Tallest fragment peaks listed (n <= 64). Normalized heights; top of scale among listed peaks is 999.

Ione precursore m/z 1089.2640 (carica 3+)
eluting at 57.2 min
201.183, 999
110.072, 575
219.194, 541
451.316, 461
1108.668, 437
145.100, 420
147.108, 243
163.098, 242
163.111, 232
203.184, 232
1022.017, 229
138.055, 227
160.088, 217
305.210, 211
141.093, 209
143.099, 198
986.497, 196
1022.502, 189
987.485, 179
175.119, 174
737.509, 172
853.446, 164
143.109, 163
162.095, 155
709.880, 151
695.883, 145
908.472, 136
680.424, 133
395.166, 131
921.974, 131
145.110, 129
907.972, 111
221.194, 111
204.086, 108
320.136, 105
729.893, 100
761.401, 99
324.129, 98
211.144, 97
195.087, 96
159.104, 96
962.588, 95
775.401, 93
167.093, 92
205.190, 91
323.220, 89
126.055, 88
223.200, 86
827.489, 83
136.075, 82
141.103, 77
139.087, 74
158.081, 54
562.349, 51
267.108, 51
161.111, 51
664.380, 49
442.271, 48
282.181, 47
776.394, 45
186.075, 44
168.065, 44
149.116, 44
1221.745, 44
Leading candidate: [iTRAQ8plex]-K[iTRAQ8plex]GDTFSC[Carbamidomethyl]M[Oxidation]VGHEALPLAFTQK[iTRAQ8plex]
Probability correct: 90%
PTMs: an iTRAQ 8-plex tag on the N-terminus, an iTRAQ 8-plex tag on K1, carbamidomethylation on C7, oxidation on M8 and an iTRAQ 8-plex tag on K21
Formula: C124[13C]21H233N36[15N]3O41S2
Precursor error: +9.1 ppm
Explained intensity: 25%
Bonds covered: 8 of 20
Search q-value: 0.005
From protein: Immunoglobulin heavy constant alpha 1 (IGHA1, P01876)
Protein positions: 307-327
Species: Homo sapiens
Measured neutral mass: 3264.770 Da
Stretches of unproven order: G2-M8, V9-E12, P15-A17, T19-Q20
Fragment annotation:
110.072,immonium H
282.181,int(ALP)
305.210,tag ion
324.129,int(GHE)
395.166,int(GHEA)
451.316,y1
562.349,y2-17
680.424,y3
737.509,b1
776.394,b8(2+)
827.489,y4
987.485,b12(2+)
1108.668,y7
1221.745,y8

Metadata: Organism(s): Homo sapiens. Sample conditions: material: uterosacral ligament connective tissue. For digestion, trypsin was used. What were the spectra measured on? Q Exactive.